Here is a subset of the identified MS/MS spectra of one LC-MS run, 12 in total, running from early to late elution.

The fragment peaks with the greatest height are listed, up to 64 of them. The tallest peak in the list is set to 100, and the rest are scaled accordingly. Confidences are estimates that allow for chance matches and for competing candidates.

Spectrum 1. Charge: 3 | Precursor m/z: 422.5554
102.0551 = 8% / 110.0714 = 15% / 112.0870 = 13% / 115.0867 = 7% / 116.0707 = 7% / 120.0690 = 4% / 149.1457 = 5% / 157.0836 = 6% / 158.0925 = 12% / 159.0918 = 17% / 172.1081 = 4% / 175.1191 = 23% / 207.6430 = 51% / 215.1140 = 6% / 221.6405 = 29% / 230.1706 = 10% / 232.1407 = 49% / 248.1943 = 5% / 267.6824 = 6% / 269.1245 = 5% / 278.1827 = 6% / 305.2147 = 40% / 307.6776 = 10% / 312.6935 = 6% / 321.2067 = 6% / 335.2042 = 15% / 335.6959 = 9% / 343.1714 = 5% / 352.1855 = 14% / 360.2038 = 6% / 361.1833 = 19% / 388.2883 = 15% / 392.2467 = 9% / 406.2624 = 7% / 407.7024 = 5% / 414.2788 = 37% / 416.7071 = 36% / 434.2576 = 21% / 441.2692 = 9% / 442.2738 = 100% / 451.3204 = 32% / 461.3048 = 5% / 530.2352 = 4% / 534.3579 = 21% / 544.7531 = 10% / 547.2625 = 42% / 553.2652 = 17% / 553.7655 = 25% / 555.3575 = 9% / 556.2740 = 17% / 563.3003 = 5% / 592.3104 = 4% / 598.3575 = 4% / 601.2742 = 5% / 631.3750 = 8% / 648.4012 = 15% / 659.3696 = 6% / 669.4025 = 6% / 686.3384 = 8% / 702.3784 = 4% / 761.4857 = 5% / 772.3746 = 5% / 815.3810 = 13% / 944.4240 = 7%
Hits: {"[+304.2071]-EERWEGR": "probable"}
Fragment matches:
m/z 102.0551: immonium E
m/z 112.0870: immonium R-NH3
m/z 158.0925: y1-NH3
m/z 159.0918: immonium W
m/z 175.1191: y1
m/z 215.1140: y2-NH3
m/z 232.1407: y2
m/z 305.2147: tag ion
m/z 343.1714: y3-H2O
m/z 352.1855: y5++
m/z 360.2038: b3++
m/z 361.1833: y3
m/z 406.2624: a1
m/z 407.7024: y6-H2O++
m/z 416.7071: y6++
m/z 434.2576: b1
m/z 530.2352: y4-NH3
m/z 547.2625: y4
m/z 563.3003: b2
m/z 601.2742: ERWE internal
m/z 686.3384: y5-NH3
m/z 702.3784: b3-NH3
m/z 815.3810: y6-NH3

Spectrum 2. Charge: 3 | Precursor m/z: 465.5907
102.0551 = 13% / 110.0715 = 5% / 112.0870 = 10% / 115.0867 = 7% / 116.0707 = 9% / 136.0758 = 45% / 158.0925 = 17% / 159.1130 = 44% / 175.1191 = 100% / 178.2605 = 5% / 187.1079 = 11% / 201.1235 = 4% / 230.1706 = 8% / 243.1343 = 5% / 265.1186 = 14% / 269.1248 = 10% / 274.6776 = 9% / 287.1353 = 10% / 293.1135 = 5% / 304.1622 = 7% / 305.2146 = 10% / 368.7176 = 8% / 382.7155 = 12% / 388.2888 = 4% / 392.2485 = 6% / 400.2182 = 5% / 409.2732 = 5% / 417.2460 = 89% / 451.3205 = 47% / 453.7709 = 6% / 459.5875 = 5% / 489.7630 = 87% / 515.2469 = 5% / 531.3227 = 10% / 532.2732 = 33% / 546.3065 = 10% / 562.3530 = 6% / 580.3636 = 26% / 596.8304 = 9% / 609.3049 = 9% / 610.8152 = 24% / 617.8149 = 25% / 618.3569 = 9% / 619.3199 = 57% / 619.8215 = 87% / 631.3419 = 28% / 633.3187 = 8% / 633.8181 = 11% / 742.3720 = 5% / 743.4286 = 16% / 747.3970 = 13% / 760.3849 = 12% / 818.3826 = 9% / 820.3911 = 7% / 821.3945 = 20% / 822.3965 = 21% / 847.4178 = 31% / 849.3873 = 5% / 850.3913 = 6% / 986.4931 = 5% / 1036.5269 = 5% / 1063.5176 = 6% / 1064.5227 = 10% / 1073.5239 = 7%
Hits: {"[+304.2071]-SRSEVDLER": "secure"}
Fragment matches:
m/z 102.0551: immonium E
m/z 112.0870: immonium R-NH3
m/z 158.0925: y1-NH3
m/z 175.1191: y1
m/z 243.1343: LE internal
m/z 274.6776: b2++
m/z 287.1353: y2-NH3
m/z 304.1622: y2
m/z 305.2146: tag ion
m/z 382.7155: b4++
m/z 392.2485: b1
m/z 400.2182: y3-NH3
m/z 417.2460: y3
m/z 459.5875: precursor-H2O+++
m/z 489.7630: b6++
m/z 515.2469: y4-NH3
m/z 531.3227: b2-NH3
m/z 532.2732: y4
m/z 546.3065: b7++
m/z 618.3569: b3-NH3
m/z 631.3419: y5
m/z 742.3720: y6-H2O
m/z 747.3970: b4-NH3
m/z 760.3849: y6
m/z 847.4178: y7
m/z 986.4931: y8-NH3

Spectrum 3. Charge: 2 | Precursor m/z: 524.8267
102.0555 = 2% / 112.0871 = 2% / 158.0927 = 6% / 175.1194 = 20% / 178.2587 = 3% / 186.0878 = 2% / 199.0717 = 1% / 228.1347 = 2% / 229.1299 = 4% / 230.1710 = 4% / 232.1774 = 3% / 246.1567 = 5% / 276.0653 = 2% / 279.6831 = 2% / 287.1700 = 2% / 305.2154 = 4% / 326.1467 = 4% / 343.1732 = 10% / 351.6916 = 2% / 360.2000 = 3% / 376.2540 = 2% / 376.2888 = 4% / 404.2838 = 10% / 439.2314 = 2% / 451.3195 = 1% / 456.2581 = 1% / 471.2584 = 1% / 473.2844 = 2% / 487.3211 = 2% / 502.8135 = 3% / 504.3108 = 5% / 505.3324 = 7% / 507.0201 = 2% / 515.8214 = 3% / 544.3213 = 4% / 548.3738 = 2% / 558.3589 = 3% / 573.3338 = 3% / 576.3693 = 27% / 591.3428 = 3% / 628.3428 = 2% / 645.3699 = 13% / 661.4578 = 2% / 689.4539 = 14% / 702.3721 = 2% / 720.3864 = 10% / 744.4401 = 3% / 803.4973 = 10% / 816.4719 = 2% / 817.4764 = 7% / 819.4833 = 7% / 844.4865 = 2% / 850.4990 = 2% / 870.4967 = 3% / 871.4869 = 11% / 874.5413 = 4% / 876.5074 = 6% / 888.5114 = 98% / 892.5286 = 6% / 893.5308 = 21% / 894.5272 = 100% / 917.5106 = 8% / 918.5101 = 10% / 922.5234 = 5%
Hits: {"[+304.2071]-VTAINAR": "secure"}
Fragment matches:
m/z 112.0871: immonium R-NH3
m/z 158.0927: y1-NH3
m/z 175.1194: y1
m/z 229.1299: y2-NH3
m/z 246.1567: y2
m/z 305.2154: tag ion
m/z 343.1732: y3-NH3
m/z 360.2000: y3
m/z 376.2888: a1
m/z 404.2838: b1
m/z 456.2581: y4-NH3
m/z 473.2844: y4
m/z 487.3211: b2-H2O
m/z 505.3324: b2
m/z 515.8214: precursor-H2O++
m/z 544.3213: y5
m/z 548.3738: a3
m/z 558.3589: b3-H2O
m/z 576.3693: b3
m/z 628.3428: y6-NH3
m/z 645.3699: y6
m/z 661.4578: a4
m/z 689.4539: b4
m/z 803.4973: b5
m/z 874.5413: b6

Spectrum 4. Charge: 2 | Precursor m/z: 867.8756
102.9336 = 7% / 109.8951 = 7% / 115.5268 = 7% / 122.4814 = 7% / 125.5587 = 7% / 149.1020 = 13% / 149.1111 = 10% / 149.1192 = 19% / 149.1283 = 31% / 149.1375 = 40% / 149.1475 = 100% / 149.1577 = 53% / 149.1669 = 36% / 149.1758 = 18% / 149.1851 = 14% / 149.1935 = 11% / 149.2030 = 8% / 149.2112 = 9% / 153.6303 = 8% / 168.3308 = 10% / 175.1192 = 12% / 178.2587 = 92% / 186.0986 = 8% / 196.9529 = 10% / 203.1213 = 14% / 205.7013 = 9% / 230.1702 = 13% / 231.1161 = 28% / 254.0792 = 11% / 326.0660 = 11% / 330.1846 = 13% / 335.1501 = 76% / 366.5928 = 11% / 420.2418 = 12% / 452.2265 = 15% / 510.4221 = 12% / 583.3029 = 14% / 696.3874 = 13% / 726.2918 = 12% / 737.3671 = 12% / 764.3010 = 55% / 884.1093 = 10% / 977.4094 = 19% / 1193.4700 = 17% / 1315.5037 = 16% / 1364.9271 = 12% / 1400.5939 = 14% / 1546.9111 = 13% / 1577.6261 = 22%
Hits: {"[+304.2071]-DYLC[+57.0215]DGQEDC[+57.0215]R": "secure"}
Fragment matches:
m/z 175.1192: y1
m/z 335.1501: y2
m/z 420.2418: b1
m/z 583.3029: b2
m/z 696.3874: b3
m/z 764.3010: y6
m/z 1315.5037: y10
m/z 1400.5939: b9

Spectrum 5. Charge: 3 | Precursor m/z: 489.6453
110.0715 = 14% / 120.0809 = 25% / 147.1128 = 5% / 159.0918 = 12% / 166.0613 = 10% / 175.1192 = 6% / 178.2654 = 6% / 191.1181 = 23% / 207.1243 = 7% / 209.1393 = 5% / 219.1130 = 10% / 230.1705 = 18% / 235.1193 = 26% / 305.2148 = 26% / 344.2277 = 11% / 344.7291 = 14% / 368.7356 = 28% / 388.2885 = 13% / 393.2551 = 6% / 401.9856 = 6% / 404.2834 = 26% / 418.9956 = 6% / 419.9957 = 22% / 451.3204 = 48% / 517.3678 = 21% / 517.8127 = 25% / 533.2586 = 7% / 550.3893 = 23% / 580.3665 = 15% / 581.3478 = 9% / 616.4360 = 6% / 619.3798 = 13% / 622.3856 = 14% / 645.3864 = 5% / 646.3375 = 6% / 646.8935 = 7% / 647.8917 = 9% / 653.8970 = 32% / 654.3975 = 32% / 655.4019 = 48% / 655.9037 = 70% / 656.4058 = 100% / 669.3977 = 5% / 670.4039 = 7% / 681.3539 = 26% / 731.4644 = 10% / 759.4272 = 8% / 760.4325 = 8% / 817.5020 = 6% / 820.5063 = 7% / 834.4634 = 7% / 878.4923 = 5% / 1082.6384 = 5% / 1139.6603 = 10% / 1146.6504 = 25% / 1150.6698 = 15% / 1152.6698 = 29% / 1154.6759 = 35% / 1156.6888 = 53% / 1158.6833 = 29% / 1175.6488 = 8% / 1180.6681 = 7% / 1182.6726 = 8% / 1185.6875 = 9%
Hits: {"[+304.2071]-VLVDREK[+304.2071]": "probable"}
Fragment matches:
m/z 305.2148: tag ion
m/z 368.7356: y3++
m/z 404.2834: b1
m/z 451.3204: y1
m/z 517.3678: b2
m/z 580.3665: y2
m/z 616.4360: b3
m/z 731.4644: b4
m/z 834.4634: y4-NH3

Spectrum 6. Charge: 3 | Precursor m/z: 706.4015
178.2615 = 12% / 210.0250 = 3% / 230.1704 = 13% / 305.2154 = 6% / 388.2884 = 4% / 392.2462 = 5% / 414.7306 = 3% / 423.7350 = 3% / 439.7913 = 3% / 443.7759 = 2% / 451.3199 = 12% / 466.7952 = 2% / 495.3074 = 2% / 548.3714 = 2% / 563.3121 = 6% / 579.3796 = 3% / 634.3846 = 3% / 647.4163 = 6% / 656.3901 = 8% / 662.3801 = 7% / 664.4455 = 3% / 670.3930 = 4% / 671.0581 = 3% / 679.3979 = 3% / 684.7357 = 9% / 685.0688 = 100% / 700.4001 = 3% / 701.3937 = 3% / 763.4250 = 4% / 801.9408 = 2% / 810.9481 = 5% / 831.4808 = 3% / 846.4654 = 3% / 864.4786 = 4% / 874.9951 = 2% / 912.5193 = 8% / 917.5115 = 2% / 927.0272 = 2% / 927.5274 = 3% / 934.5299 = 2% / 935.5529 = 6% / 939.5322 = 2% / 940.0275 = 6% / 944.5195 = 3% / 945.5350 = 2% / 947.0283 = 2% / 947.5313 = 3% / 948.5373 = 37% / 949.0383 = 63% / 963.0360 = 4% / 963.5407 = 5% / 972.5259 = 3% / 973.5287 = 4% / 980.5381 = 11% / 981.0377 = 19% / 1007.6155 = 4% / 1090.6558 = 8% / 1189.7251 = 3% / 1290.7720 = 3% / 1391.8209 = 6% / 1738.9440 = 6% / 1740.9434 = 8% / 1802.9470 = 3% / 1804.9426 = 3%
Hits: {"[+304.2071]-SGNVTTVM[+15.9949]ETIGRK[+304.2071]": "probable"}
Fragment matches:
m/z 305.2154: tag ion
m/z 392.2462: b1
m/z 439.7913: y5++
m/z 451.3199: y1
m/z 495.3074: y6-H2O++
m/z 563.3121: b3
m/z 634.3846: a4
m/z 647.4163: y3-NH3
m/z 662.3801: b4
m/z 664.4455: y3
m/z 685.0688: precursor-CH4SO+++
m/z 700.4001: precursor-H2O+++
m/z 763.4250: b5
m/z 846.4654: b6-H2O
m/z 864.4786: b6
m/z 935.5529: a7
m/z 945.5350: b7-H2O
m/z 963.5407: b7
m/z 1007.6155: y6
m/z 1090.6558: y7-CH4SO
m/z 1189.7251: y8-CH4SO
m/z 1290.7720: y9-CH4SO
m/z 1391.8209: y10-CH4SO

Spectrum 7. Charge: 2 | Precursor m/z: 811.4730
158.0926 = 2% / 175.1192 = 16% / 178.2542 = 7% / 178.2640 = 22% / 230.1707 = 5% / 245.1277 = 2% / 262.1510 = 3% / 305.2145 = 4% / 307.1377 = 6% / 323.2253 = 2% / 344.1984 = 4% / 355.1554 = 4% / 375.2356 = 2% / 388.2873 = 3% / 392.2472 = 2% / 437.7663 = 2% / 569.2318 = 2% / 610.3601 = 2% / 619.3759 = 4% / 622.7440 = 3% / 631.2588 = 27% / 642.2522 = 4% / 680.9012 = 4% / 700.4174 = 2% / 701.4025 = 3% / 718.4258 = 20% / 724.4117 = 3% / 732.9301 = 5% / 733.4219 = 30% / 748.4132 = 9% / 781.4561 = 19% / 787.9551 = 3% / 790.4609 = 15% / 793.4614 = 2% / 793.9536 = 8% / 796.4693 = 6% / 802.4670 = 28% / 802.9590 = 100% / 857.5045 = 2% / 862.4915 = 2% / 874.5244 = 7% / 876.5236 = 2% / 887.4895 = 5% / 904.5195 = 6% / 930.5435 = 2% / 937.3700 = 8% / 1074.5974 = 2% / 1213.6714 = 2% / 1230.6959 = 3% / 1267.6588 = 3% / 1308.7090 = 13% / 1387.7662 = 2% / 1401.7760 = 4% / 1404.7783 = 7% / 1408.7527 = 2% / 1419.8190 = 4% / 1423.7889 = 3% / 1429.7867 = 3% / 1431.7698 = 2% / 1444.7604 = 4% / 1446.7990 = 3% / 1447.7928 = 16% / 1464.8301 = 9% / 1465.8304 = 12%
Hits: {"[+304.2071]-SGGIERPFVLSR": "secure"}
Fragment matches:
m/z 158.0926: y1-NH3
m/z 175.1192: y1
m/z 245.1277: y2-NH3
m/z 262.1510: y2
m/z 305.2145: tag ion
m/z 344.1984: PFV internal
m/z 375.2356: y3
m/z 392.2472: b1
m/z 437.7663: y7++
m/z 619.3759: b4
m/z 680.9012: b10++
m/z 700.4174: y6-H2O
m/z 701.4025: y6-NH3
m/z 718.4258: y6
m/z 724.4117: b11++
m/z 748.4132: b5
m/z 802.4670: precursor-H2O++
m/z 802.9590: precursor-NH3++
m/z 857.5045: y7-NH3
m/z 874.5244: y7
m/z 876.5236: a6
m/z 887.4895: b6-NH3
m/z 904.5195: b6
m/z 1213.6714: y11-NH3
m/z 1230.6959: y11

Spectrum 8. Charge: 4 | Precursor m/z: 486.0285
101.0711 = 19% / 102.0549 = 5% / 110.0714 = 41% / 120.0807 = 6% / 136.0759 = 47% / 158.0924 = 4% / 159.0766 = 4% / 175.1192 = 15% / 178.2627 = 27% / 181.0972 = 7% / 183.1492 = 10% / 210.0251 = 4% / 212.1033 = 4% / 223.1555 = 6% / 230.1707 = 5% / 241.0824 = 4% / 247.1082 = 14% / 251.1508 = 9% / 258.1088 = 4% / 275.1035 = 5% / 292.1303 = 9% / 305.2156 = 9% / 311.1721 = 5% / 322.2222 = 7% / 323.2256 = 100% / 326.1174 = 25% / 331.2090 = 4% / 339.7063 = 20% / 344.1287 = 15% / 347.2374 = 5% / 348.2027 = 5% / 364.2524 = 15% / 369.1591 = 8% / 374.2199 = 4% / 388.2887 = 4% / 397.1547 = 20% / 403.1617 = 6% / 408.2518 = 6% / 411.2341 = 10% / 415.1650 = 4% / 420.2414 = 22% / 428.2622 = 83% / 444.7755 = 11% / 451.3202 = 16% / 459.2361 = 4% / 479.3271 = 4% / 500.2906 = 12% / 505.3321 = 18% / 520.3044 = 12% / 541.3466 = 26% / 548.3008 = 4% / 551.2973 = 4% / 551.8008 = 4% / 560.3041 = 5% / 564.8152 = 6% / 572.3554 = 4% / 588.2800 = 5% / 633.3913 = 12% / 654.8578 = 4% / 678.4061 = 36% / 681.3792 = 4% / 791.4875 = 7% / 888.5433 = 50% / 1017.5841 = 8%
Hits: {"[+304.2071]-LSQYQEPIHLPGVR": "secure"}
Fragment matches:
m/z 101.0711: immonium Q
m/z 102.0549: immonium E
m/z 110.0714: immonium H
m/z 136.0759: immonium Y
m/z 158.0924: y1-NH3
m/z 175.1192: y1
m/z 223.1555: IH-CO internal
m/z 251.1508: IH internal
m/z 258.1088: QE internal
m/z 292.1303: QY internal
m/z 305.2156: tag ion
m/z 331.2090: y3
m/z 339.7063: y6++
m/z 348.2027: PIH internal
m/z 411.2341: y4-NH3
m/z 428.2622: y4
m/z 444.7755: y8++
m/z 500.2906: y9-H2O++
m/z 505.3321: b2
m/z 541.3466: y5
m/z 564.8152: y10-NH3++
m/z 633.3913: b3
m/z 654.8578: y11++
m/z 678.4061: y6
m/z 791.4875: y7
m/z 888.5433: y8
m/z 1017.5841: y9

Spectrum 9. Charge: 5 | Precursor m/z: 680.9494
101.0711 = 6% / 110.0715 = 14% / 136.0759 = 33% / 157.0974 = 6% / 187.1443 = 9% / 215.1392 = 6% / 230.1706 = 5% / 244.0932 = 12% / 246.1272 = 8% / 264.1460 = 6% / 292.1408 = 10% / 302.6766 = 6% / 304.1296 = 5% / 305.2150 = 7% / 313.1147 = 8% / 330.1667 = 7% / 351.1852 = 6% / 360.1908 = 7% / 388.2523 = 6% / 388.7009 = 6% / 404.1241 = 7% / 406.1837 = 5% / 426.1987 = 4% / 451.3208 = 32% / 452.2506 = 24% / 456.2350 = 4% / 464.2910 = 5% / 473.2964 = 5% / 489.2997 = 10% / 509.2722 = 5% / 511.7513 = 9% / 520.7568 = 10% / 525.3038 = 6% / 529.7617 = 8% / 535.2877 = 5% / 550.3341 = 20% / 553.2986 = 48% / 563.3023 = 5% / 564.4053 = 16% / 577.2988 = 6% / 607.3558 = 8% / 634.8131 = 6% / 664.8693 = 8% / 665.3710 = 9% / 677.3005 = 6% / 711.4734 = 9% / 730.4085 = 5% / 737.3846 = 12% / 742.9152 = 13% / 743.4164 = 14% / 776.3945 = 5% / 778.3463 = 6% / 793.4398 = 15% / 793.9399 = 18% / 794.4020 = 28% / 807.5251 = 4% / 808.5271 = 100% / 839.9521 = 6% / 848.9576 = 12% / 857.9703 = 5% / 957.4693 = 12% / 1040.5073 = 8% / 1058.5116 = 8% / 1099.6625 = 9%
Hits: {"[+304.2071]-M[+15.9949]TPSGYTLDQC[+57.0215]IQTGVDNPGHPFIK[+304.2071]": "secure"}
Fragment matches:
m/z 101.0711: immonium Q
m/z 110.0715: immonium H
m/z 136.0759: immonium Y
m/z 157.0974: GV internal
m/z 187.1443: TL-CO internal
m/z 215.1392: TL internal
m/z 244.0932: DQ internal
m/z 292.1408: PGH internal
m/z 305.2150: tag ion
m/z 330.1667: TLD internal
m/z 404.1241: DQC[+57.0215] internal
m/z 406.1837: NPGH internal
m/z 426.1987: VDNP internal
m/z 451.3208: y1
m/z 452.2506: b1
m/z 473.2964: y5++
m/z 489.2997: b2-CH4SO
m/z 525.3038: a2
m/z 535.2877: b2-H2O
m/z 550.3341: y7++
m/z 553.2986: b2
m/z 564.4053: y2
m/z 607.3558: y8++
m/z 664.8693: y9++
m/z 665.3710: y9++ iso1
m/z 711.4734: y3
m/z 730.4085: b5-CH4SO
m/z 737.3846: b4
m/z 742.9152: y11++
m/z 743.4164: y11++ iso1
m/z 776.3945: b5-H2O
m/z 793.4398: y12++
m/z 793.9399: y12++ iso1
m/z 794.4020: b5
m/z 808.5271: y4
m/z 848.9576: y13-NH3++
m/z 957.4693: b6
m/z 1040.5073: b7-H2O
m/z 1058.5116: b7
m/z 1099.6625: y7

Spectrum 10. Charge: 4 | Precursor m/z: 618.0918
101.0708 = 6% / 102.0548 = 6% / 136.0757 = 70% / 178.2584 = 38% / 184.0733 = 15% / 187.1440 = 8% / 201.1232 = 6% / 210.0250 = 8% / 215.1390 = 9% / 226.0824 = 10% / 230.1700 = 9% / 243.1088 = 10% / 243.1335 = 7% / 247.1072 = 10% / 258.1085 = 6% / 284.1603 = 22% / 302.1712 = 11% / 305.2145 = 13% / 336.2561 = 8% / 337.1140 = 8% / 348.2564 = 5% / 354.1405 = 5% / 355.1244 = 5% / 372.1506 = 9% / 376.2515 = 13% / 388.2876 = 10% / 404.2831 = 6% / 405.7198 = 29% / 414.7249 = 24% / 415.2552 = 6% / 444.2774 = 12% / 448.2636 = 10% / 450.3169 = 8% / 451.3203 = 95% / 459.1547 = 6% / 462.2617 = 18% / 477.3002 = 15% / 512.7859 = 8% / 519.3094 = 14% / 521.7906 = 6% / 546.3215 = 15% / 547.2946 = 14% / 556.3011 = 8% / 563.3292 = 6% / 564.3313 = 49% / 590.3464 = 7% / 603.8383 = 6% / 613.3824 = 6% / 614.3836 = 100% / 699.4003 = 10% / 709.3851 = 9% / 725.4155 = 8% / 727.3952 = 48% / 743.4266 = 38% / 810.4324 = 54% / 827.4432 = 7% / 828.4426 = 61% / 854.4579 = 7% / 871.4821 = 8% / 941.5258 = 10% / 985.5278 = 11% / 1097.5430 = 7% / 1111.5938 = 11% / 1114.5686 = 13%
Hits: {"[+304.2071]-ATSYTITSLIENQEYK[+304.2071]": "secure"}
Fragment matches:
m/z 101.0708: immonium Q
m/z 102.0548: immonium E
m/z 136.0757: immonium Y
m/z 187.1440: TI-CO internal
m/z 201.1232: SL internal
m/z 215.1390: TI internal
m/z 243.1088: NQ internal
m/z 243.1335: IE internal
m/z 258.1085: QE internal
m/z 284.1603: ITS-H2O internal
m/z 302.1712: ITS internal
m/z 305.2145: tag ion
m/z 348.2564: a1
m/z 354.1405: ENQ-H2O internal
m/z 372.1506: ENQ internal
m/z 376.2515: b1
m/z 415.2552: ITSL internal
m/z 451.3203: y1
m/z 477.3002: b2
m/z 546.3215: b3-H2O
m/z 564.3313: b3
m/z 614.3836: y2
m/z 699.4003: a4
m/z 709.3851: b4-H2O
m/z 725.4155: y3-H2O
m/z 727.3952: b4
m/z 743.4266: y3
m/z 810.4324: b5-H2O
m/z 828.4426: b5
m/z 854.4579: y4-NH3
m/z 871.4821: y4
m/z 941.5258: b6
m/z 985.5278: y5
m/z 1097.5430: y6-NH3
m/z 1111.5938: b8-H2O
m/z 1114.5686: y6

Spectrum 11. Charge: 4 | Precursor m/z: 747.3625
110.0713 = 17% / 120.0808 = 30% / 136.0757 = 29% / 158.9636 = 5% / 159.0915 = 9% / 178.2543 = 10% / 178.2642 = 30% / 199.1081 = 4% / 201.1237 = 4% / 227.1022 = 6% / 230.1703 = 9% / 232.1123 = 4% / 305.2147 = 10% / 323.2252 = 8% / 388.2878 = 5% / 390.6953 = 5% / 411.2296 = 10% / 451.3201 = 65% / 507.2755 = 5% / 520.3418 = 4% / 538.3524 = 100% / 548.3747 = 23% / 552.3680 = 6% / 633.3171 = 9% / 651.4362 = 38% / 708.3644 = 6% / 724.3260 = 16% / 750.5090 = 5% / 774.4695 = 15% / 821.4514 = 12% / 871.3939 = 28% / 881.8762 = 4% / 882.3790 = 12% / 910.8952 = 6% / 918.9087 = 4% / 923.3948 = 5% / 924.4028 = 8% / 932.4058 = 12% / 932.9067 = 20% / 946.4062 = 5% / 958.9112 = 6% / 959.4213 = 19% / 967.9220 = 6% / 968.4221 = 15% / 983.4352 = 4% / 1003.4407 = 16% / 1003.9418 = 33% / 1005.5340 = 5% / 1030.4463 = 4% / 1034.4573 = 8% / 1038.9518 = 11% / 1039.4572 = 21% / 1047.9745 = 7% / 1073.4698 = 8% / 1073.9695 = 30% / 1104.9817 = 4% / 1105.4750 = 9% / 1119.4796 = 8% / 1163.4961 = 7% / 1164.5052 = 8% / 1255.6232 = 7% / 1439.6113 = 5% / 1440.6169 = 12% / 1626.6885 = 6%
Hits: {"[+304.2071]-SDGC[+57.0215]FYEFEWHTAAAC[+57.0215]VLSK[+304.2071]": "secure"}
Fragment matches:
m/z 110.0713: immonium H
m/z 120.0808: immonium F
m/z 136.0757: immonium Y
m/z 159.0915: immonium W
m/z 201.1237: LS internal
m/z 305.2147: tag ion
m/z 451.3201: y1
m/z 507.2755: b2
m/z 520.3418: y2-H2O
m/z 538.3524: y2
m/z 651.4362: y3
m/z 724.3260: b4
m/z 750.5090: y4
m/z 871.3939: b5
m/z 881.8762: b11++
m/z 923.3948: b12-H2O++
m/z 932.4058: b12++
m/z 932.9067: b12++ iso1
m/z 958.9112: b13-H2O++
m/z 967.9220: b13++
m/z 1003.4407: b14++
m/z 1003.9418: b14++ iso1
m/z 1034.4573: b6
m/z 1038.9518: b15++
m/z 1039.4572: b15++ iso1
m/z 1163.4961: b7
m/z 1164.5052: b7 iso1
m/z 1439.6113: b9

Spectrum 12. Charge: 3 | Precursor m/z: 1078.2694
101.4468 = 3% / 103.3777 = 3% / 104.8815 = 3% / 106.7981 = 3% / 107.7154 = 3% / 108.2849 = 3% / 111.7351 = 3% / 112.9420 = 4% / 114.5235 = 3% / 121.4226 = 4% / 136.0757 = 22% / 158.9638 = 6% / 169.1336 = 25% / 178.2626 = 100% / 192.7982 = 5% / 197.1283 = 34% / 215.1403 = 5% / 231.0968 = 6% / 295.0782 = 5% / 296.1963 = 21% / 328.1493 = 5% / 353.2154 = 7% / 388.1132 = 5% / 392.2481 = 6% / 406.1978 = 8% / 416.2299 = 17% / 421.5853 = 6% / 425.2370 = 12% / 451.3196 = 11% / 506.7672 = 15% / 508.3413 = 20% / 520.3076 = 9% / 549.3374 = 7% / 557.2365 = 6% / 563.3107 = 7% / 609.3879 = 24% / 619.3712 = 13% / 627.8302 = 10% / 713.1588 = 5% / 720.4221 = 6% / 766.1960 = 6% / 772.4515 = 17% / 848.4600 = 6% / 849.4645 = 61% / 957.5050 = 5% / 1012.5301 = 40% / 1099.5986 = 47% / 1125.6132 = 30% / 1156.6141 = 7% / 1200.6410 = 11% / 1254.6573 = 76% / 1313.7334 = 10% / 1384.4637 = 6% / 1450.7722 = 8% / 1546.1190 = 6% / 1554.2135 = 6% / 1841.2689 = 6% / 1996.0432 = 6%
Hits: {"[+304.2071]-SQVTEYLEPVVLGTVITPTEYTGK[+304.2071]": "secure"}
Fragment matches:
m/z 136.0757: immonium Y
m/z 169.1336: PV-CO internal
m/z 197.1283: PV internal
m/z 215.1403: IT internal
m/z 231.0968: TE internal
m/z 296.1963: y3-H2O++
m/z 328.1493: PTE internal
m/z 392.2481: b1
m/z 406.1978: EYL internal
m/z 425.2370: EPVV internal
m/z 451.3196: y1
m/z 508.3413: y2
m/z 520.3076: b2
m/z 609.3879: y3
m/z 619.3712: b3
m/z 720.4221: b4
m/z 772.4515: y4
m/z 849.4645: b5
m/z 1012.5301: b6
m/z 1099.5986: y7
m/z 1125.6132: b7
m/z 1200.6410: y8
m/z 1254.6573: b8
m/z 1313.7334: y9
m/z 1450.7722: b10

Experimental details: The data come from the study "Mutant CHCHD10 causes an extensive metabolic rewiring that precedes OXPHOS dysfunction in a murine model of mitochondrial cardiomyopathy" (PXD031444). Sample: Mus musculus. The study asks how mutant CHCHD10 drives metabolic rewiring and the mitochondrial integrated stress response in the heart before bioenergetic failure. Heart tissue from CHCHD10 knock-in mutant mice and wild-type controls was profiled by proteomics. Sample conditions: material: heart. Digestion enzyme: trypsin. Data were collected with HCD fragmentation on Orbitrap Fusion Lumos.